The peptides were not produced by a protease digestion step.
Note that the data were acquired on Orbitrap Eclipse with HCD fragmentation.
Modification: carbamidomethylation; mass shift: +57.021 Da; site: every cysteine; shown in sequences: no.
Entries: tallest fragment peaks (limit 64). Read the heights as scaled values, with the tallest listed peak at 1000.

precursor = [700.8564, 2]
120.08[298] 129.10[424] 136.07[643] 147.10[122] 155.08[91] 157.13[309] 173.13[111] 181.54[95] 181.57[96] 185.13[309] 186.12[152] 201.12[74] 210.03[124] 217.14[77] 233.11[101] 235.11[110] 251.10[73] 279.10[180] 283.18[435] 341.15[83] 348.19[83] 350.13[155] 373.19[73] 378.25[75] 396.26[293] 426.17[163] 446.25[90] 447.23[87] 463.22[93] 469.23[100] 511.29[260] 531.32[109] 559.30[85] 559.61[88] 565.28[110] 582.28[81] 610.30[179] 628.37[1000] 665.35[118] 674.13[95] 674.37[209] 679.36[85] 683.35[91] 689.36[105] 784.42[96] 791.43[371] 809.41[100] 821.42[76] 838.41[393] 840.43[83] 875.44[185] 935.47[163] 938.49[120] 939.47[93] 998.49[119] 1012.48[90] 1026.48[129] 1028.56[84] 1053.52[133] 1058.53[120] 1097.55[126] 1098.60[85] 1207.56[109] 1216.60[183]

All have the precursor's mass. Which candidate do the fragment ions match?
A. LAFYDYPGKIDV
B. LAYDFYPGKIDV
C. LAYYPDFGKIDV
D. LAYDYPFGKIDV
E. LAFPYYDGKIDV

Answer B: LAYDFYPGKIDV. Matched fragment ions of the b and y series: 6 for A, 10 for B, 6 for C, 8 for D and 5 for E.

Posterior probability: 99%
Fragment annotation: 233.11 y(2)+, 531.32 y(5)+, 628.37 y(6)+, 791.43 y(7)+, 938.49 y(8)+, 1053.52 y(9)+, 1216.60 y(10)+, 185.13 b(2)+, 348.19 b(3)+, 463.22 b(4)+, 157.13 a(2)+, 283.18 int PGK, 350.13 int AYD, 396.26 int PGKI, 426.17 int YDF, 511.29 int PGKID, 120.08 imm. F, 136.07 imm. Y